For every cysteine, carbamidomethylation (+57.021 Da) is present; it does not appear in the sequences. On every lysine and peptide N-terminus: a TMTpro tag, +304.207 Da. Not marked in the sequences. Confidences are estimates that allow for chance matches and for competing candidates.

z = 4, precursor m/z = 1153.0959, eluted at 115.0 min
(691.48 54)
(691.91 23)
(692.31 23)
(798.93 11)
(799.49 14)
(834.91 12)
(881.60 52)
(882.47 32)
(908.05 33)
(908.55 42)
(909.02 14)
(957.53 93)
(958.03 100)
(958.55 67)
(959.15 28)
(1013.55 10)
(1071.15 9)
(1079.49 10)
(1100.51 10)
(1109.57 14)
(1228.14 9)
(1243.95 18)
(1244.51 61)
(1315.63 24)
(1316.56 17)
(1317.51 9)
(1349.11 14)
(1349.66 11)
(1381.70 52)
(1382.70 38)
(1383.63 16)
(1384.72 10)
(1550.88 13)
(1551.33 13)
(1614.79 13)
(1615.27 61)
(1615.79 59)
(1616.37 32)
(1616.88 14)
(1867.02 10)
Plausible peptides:
* KIGYN[Deamidated]PDTVAFVPISGWNGDNMLEPSANMPWFK, probability 65%
* KIGYNPDTVAFVPISGWN[Deamidated]GDNMLEPSANMPWFK, probability 10%
Peak assignments (first sequence): 881.60: y4 | 1381.70: y9 | 691.48: y9++ | 799.49: b9++ | 834.91: b10++ | 908.55: b11++ | 958.03: b12++ | 1228.14: b17++ | 1615.27: b24++ | 1109.57: y6-NH3 | 882.47: y4 isotope | 1382.70: y9 isotope

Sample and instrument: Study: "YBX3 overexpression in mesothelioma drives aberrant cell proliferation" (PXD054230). Sample origin: Homo sapiens. Sample conditions: material: cultured cells; mixed conditions: mesothelioma patient-derived cell lines 7T, 8T, 13T and healthy primary control cells. Protein digestion was performed with trypsin. Spectra from Orbitrap Fusion Lumos, fragmentation method CID. Low-resolution MS/MS; allow 0.5 m/z on fragment masses.